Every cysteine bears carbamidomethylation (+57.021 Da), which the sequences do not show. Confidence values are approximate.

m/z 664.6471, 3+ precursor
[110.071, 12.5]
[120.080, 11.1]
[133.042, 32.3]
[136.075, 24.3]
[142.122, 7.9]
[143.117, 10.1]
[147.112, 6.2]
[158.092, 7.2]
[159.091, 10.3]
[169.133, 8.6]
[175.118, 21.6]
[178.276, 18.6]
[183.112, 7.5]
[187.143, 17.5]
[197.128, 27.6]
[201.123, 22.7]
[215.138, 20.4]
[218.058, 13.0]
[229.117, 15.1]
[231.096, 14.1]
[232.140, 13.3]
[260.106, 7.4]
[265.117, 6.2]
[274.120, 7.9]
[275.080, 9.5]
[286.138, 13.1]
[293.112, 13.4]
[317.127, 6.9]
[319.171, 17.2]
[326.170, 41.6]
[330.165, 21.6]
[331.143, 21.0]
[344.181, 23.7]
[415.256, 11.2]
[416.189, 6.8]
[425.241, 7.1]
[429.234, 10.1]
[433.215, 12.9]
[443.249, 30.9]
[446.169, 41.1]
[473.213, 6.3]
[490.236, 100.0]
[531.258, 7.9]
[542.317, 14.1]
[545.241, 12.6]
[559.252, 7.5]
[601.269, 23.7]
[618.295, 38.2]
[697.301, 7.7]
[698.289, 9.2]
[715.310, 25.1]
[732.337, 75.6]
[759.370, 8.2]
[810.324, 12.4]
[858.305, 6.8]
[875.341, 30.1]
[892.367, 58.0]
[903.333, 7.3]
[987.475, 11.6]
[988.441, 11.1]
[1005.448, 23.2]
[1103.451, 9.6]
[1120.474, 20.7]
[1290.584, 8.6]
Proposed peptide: LTEVVCGLDLCNQGNSGR
Chance of being right: 99%
Modifications: only the fixed ones
Error: -0.3 ppm
Explained intensity: 81%
Backbone bonds with an ion: 16 of 17
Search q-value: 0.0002
From protein: Urokinase plasminogen activator surface receptor (PLAUR, Q03405)
Protein positions: 88-105
Protein's organism: Homo sapiens
Neutral mass: 1990.919 Da
Interpreted peaks:
[110.071, 12.5] n/a
[120.080, 11.1] n/a
[133.042, 32.3] C(cam) immonium
[136.075, 24.3] n/a
[142.122, 7.9] n/a
[143.117, 10.1] n/a
[147.112, 6.2] n/a
[158.092, 7.2] y1-NH3
[159.091, 10.3] n/a
[169.133, 8.6] n/a
[175.118, 21.6] y1
[178.276, 18.6] n/a
[183.112, 7.5] n/a
[187.143, 17.5] a2
[197.128, 27.6] b2-H2O
[201.123, 22.7] internal-EV-CO
[215.138, 20.4] b2
[218.058, 13.0] internal-CG
[229.117, 15.1] internal-EV
[231.096, 14.1] internal-TE
[232.140, 13.3] y2
[260.106, 7.4] internal-VC
[265.117, 6.2] n/a
[274.120, 7.9] internal-LC
[275.080, 9.5] internal-CN
[286.138, 13.1] internal-GLD
[293.112, 13.4] n/a
[317.127, 6.9] internal-VCG
[319.171, 17.2] y3
[326.170, 41.6] b3-H2O
[330.165, 21.6] internal-TEV
[331.143, 21.0] internal-CGL
[344.181, 23.7] b3
[415.256, 11.2] a4
[416.189, 6.8] y4-NH3
[425.241, 7.1] b4-H2O
[429.234, 10.1] internal-TEVV
[433.215, 12.9] y4
[443.249, 30.9] b4
[446.169, 41.1] internal-CGLD
[473.213, 6.3] y5-NH3
[490.236, 100.0] y5
[531.258, 7.9] n/a
[542.317, 14.1] b5
[545.241, 12.6] n/a
[559.252, 7.5] n/a
[601.269, 23.7] y6-NH3
[618.295, 38.2] y6
[697.301, 7.7] n/a
[698.289, 9.2] n/a
[715.310, 25.1] y7-NH3
[732.337, 75.6] y7
[759.370, 8.2] b7
[810.324, 12.4] n/a
[858.305, 6.8] n/a
[875.341, 30.1] y8-NH3
[892.367, 58.0] y8
[903.333, 7.3] n/a
[987.475, 11.6] b9
[988.441, 11.1] n/a
[1005.448, 23.2] y9
[1103.451, 9.6] y10-NH3
[1120.474, 20.7] y10
[1290.584, 8.6] y12

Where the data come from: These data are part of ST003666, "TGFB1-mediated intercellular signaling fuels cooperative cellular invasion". The sample analysed here came from Homo sapiens. Sample conditions: material: conditioned medium; strain: follower subpopulation. The sample was digested using trypsin. Acquisition: HCD on Thermo Orbitrap Fusion Lumos Tribrid.